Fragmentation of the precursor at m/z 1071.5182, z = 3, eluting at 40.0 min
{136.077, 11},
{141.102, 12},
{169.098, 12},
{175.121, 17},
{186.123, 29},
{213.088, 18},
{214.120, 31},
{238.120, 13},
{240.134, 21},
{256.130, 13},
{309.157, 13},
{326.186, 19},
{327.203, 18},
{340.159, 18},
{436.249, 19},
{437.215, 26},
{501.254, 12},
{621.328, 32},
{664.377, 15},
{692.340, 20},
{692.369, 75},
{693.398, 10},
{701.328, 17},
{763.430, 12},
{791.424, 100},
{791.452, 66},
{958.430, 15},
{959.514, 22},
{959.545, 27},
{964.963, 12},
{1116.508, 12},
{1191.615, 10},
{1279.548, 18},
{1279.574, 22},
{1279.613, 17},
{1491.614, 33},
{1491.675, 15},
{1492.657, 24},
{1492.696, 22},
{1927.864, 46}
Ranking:
#1 [iTRAQ8plex]-MGQAVPAPTGAPPGGQPDYSAAWAEYYR (90%)
Formula: C138[13C]7H210N37[15N]O43S | Precursor error: -0.4 ppm | Explained intensity: 55% | Cleavages seen: 13 of 27 | Protein match: K Homology domain-containing protein (FUBP1, A0ABI7XH13) | Residues: 613-640 | Observed mass: 3211.533 Da | Residues whose order the peaks leave open: G2-Q3, P6-A7, P8-A11, P12-Q16, P17-D18, S20-A21, A22-W23, A24-E25
Annotation:
136.077  imm(Y)
141.102  PA-CO internal
169.098  PA internal
175.121  y1+
213.088  PD internal
238.120  PTG-H2O internal
256.130  PTG internal
309.157  PPGG internal
340.159  PGGQ internal
436.249  b1+
437.215  PPGGQ internal
501.254  y3+
621.328  b3+
664.377  a4+
692.369  b4+
701.328  y5+
791.452  b5+
958.430  y7+
959.514  b7+
1116.508  y9+
1279.574  y10+
1491.675  y12+
1927.864  y17+

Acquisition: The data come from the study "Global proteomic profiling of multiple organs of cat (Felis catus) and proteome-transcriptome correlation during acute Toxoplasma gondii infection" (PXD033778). Organism: Felis catus. Protease used: trypsin. Which instrument? TripleTOF 5600.